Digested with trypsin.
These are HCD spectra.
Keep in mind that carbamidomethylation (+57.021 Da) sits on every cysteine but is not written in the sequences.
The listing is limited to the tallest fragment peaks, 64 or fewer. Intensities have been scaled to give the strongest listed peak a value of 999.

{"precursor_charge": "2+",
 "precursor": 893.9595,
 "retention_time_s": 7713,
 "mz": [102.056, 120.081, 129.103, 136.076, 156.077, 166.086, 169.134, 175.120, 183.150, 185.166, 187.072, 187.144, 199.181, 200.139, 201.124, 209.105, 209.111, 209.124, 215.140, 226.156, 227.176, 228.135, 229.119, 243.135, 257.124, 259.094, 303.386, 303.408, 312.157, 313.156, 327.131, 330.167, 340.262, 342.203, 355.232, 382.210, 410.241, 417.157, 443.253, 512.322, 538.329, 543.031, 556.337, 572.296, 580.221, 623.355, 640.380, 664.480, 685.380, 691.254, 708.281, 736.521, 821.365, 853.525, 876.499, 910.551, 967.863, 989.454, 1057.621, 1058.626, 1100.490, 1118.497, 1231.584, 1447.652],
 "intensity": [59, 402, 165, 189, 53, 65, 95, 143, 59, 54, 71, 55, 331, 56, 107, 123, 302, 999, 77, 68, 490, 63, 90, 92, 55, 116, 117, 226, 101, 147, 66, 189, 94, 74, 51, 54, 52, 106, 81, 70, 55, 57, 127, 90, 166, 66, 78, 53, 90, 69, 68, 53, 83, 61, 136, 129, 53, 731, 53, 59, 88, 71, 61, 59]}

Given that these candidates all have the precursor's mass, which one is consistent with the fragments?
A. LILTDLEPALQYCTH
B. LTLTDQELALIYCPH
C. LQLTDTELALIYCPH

Candidate A.

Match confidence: almost certain
Fragment assignments: 156.077 is y1+, 257.124 is y2+, 417.157 is y3+, 580.221 is y4+, 708.281 is y5+, 821.365 is y6+, 989.454 is y8+, 1118.497 is y9+, 1231.584 is y10+, 1447.652 is y12+, 227.176 is b2+, 340.262 is b3+, 556.337 is b5+, 691.254 is y5-NH3+, 1100.490 is y9-H2O+, 538.329 is b5-H2O+, 199.181 is a2+, 312.157 is int(LTD-H2O), 330.167 is int(LTD), 410.241 is int(PALQ), 443.253 is int(ILTD), 102.056 is E immonium, 136.076 is Y immonium